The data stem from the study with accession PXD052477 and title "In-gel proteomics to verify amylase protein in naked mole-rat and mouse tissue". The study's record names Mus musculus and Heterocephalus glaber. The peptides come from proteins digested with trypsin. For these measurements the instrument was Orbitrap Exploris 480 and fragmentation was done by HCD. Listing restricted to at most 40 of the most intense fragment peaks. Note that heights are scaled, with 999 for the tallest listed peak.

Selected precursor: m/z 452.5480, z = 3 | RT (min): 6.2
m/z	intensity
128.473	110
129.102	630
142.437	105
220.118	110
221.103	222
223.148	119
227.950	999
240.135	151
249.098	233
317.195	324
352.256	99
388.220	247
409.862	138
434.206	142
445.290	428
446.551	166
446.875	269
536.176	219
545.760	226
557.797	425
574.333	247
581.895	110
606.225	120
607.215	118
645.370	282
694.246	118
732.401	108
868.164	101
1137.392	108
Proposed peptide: QHGDDASAEKAAR [99%]
Formula: C53H86N20O22; Theoretical neutral mass: 1354.6226 Da; Error: -0.3 ppm; Intensity explained: 47%; Bond coverage: 7 of 12; Neutral mass: 1354.622 Da
Matched peaks:
y4^2: 223.148
b2-NH3: 249.098
y3: 317.195
y12^3: 409.862
y4: 445.290
parent-H2O^3: 446.551
parent-NH3^3: 446.875
b5-NH3: 536.176
y11^2: 545.760
y5: 574.333
b6-H2O: 606.225
b6-NH3: 607.215
y6: 645.370
b7-NH3: 694.246
y7: 732.401